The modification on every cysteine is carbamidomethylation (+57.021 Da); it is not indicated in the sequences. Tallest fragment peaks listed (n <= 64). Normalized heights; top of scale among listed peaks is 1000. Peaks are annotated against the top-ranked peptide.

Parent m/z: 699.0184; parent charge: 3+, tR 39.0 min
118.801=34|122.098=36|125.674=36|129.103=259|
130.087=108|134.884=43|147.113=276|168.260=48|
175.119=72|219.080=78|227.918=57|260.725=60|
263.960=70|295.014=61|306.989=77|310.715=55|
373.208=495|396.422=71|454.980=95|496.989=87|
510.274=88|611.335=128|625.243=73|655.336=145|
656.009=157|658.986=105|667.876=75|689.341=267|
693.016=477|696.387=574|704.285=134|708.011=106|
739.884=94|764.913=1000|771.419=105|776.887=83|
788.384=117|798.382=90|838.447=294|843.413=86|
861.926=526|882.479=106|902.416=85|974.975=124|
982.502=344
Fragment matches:
764.913: y13++
696.387: y12++
861.926: b15++
373.208: y3+
693.016: parent-H2O+++
982.502: y17++
838.447: y14++
147.113: y1+
129.103: y1-H2O+
655.336: y17+++
704.285: b6+
611.335: y10++
974.975: b17++
130.087: y1-NH3+
219.080: b2+
667.876: y11++
Proposed peptide: MSNSFHGIRPPQLEQPEK, confident
Formula: C91H143N27O28S | Calculated monoisotopic mass: 2094.0317 Da | Cleavages seen: 9 of 17 | Observed mass: 2094.033 Da | Residues the ladder does not order: N3-S4, R9-Q15, P16-E17

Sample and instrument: Taxonomy: Homo sapiens. Protease: trypsin. Which fragmentation method? HCD.